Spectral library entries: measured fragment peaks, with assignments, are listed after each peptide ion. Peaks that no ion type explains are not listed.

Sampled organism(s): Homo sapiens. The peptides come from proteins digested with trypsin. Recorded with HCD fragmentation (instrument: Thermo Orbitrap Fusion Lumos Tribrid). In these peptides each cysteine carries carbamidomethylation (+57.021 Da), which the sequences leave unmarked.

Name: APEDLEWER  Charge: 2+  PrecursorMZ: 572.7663
84.044 27 imm. E-H2O
86.096 48 imm. L/I
102.055 28 imm. E
141.102 72 a2
158.091 7 y1-NH3
159.090 16 imm. W
169.097 41 b2
175.118 70 y1
199.107 78 PE-CO internal
227.102 38 PE internal
245.075 17 ED internal
304.162 16 y2
342.129 59 PED internal
473.215 22 y3-NH3
490.240 62 y3
537.249 66 y8^2
601.275 10 y4-H2O
619.284 57 y4
732.367 70 y5
847.394 100 y6
976.436 59 y7
Est. probability: 0.99

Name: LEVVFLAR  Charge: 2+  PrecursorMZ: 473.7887
84.044 9 imm. E-H2O
86.096 100 imm. L/I
102.055 14 imm. E
120.080 35 imm. F
158.091 4 y1-NH3
171.149 8 VV-CO internal
175.119 25 y1
185.129 3 LA internal
199.144 6 VV internal
215.139 60 a2
219.149 9 VF-CO internal
229.128 9 y2-NH3
233.165 4 FL-CO internal
243.133 53 b2
246.156 6 y2
247.143 8 VF internal
261.159 6 FL internal
342.207 8 b3
346.215 7 VVF internal
359.239 6 y3
489.283 4 y4-NH3
506.309 29 y4
605.377 32 y5
704.445 30 y6
833.487 5 y7
Est. probability: 0.99